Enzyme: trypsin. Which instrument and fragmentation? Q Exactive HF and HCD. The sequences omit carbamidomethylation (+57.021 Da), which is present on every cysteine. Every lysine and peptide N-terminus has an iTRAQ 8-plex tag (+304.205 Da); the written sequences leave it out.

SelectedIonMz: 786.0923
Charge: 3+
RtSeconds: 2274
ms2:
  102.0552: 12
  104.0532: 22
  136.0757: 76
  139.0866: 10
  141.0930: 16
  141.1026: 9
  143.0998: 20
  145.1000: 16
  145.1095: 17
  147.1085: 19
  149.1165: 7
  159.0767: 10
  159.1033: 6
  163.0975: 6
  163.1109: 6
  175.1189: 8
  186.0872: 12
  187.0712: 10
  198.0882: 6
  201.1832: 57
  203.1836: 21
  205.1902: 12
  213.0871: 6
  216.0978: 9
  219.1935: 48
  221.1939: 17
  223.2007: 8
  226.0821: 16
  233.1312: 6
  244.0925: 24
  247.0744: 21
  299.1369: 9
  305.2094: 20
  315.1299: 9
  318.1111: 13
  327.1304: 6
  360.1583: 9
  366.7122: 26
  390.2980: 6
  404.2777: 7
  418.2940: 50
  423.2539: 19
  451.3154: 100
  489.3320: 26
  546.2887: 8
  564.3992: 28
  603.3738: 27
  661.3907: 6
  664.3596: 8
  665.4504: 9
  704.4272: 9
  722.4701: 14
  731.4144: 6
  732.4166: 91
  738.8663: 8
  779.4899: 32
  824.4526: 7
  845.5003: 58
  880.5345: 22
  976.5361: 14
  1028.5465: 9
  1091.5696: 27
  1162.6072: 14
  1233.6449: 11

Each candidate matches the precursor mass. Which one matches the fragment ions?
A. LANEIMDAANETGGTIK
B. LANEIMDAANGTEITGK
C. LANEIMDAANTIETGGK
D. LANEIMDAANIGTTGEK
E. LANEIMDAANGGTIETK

Option A, LANEIMDAANETGGTIK.

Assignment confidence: high
Ion assignments: 102.0552 is E immonium; 104.0532 is M immonium; 159.0767 is TG internal; 186.0872 is AN internal; 187.0712 is DA internal; 198.0882 is TGG-H2O internal; 216.0978 is TGG internal; 226.0821 is NE-H2O internal; 244.0925 is NE internal; 247.0744 is MD internal; 305.2094 is cleaved tag; 315.1299 is ANE internal; 318.1111 is MDA internal; 360.1583 is IMD internal; 390.2980 is a1; 418.2940 is b1; 451.3154 is y1; 489.3320 is b2; 564.3992 is y2; 603.3738 is b3; 665.4504 is y3; 722.4701 is y4; 732.4166 is b4; 779.4899 is y5; 845.5003 is b5; 880.5345 is y6; 976.5361 is b6; 1091.5696 is b7; 1162.6072 is b8; 1233.6449 is b9